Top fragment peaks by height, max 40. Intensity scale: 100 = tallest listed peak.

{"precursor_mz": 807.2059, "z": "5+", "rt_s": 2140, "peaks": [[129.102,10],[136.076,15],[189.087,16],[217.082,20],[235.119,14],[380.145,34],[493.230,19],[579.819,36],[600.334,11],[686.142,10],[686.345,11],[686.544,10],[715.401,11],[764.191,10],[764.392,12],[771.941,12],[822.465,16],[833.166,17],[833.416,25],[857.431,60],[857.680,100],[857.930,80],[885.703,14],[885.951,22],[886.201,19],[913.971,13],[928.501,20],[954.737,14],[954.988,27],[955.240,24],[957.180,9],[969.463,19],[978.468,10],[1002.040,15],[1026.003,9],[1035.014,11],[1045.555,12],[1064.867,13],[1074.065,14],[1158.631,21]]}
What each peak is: 715.401 (y5), 600.334 (y10(2+)), 217.082 (b2 +SE), 380.145 (b3 +Y), 493.230 (b4 +I), 189.087 (a2), 136.076 (imm. Y)
Assignment: SEYILPHVDGYLKLGQDYDC(pam)SDIHLAVNSRPTWR - doubtful
Precursor neutral mass: 4030.993 Da

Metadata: The sample material stems from Akkermansia muciniphila ATCC BAA-835. Sample conditions: strain: MucT (ATCC BAA-835); material: cells; medium: basal medium; treatment: vehicle control; time: 12 h. The proteins underwent trypsin digestion. Acquisition details: instrument Orbitrap Exploris 480, fragmentation HCD.